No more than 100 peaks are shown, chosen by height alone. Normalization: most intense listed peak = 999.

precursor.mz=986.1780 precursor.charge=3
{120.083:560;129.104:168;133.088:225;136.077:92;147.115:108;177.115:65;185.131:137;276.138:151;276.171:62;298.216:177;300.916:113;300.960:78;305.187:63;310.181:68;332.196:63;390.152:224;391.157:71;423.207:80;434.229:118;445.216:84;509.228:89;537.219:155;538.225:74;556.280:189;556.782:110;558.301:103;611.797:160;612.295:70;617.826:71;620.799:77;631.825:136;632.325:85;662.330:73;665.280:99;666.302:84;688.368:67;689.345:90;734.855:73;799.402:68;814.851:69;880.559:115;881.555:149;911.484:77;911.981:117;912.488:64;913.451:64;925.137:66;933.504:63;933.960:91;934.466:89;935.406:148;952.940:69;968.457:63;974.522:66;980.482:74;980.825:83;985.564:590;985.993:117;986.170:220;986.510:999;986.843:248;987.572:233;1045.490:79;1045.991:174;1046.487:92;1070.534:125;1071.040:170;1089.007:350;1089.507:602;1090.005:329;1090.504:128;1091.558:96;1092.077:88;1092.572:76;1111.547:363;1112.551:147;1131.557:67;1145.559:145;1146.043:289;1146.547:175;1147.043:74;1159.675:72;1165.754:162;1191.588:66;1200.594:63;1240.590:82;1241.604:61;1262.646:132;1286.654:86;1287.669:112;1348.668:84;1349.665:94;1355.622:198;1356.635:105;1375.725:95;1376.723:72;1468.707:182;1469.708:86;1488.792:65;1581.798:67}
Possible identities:
1) LAIMEMKPSNFLILDEPTNHLDEGTK, 99%
Chemical formula: C130H210N32O42S2; Precursor mass error: +13.5 ppm; Matched intensity: 36%; Observed mass: 2955.512 Da
Annotated peaks: imm F 120.083; y1-H2O 129.104; y1 147.115; b2 185.131; b3 298.216; y3 305.187; y4 434.229; internal AIME 445.216; y10^2 556.280; y10^2+i 556.782; b5 558.301; y11-H2O^2 611.797; y11-H2O^2+i 612.295; y11^2 620.799; b11^2 631.825; b11^2+i 632.325; y6 662.330; b12^2 688.368; b6 689.345; y13^2 734.855; y7 799.402; y8 913.451; p-NH3^3 980.482; p^3 986.170; y19^2 1070.534; y19^2+i 1071.040; y10 1111.547; y10+i 1112.551; y21-NH3^2 1191.588; y11 1240.590; b11 1262.646; y12 1355.622; y12+i 1356.635; b12 1375.725; b12+i 1376.723; y13 1468.707; y13+i 1469.708; b13 1488.792; y14 1581.798

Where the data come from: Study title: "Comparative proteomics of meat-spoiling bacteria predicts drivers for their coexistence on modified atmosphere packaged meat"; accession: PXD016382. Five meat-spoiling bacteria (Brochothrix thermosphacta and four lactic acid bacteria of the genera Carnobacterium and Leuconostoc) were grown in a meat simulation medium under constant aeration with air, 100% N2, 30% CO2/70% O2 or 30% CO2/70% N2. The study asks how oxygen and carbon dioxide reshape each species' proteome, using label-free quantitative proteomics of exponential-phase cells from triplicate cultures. Sample details: material: bacterial cells; medium: meat simulation medium; time: exponential growth phase. Proteolytic enzyme: trypsin. The peptide ions were fragmented by HCD; the mass spectrometer was Q Exactive HF-X.